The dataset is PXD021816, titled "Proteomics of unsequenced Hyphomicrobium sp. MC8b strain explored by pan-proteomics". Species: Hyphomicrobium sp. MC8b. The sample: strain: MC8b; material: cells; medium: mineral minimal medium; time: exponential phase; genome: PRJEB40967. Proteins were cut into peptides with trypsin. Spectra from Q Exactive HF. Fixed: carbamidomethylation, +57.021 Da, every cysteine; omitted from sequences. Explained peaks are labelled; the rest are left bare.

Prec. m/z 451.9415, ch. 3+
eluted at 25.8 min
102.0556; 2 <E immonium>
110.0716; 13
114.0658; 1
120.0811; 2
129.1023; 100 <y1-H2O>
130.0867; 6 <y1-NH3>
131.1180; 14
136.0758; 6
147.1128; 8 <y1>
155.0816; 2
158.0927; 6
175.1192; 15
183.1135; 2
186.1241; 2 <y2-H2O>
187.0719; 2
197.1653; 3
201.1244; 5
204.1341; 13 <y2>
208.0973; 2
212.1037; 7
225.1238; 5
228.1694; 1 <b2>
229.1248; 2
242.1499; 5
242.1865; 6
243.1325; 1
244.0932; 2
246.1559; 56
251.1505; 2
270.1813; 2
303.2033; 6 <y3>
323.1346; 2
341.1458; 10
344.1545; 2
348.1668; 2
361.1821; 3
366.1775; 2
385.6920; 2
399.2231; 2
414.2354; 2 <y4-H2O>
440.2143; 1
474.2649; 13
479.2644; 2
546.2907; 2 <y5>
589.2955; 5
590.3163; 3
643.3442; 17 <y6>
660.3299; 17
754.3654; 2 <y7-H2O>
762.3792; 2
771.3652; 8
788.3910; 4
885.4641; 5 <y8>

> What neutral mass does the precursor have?
1352.803 Da, the result of (m/z minus 1.00728) times 3.

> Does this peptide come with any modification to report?
None.

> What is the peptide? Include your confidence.
VKLKLEPNEVGK - 99%

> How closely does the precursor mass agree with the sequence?
The m/z should be 451.9415 in theory, so the error is -0.1 ppm.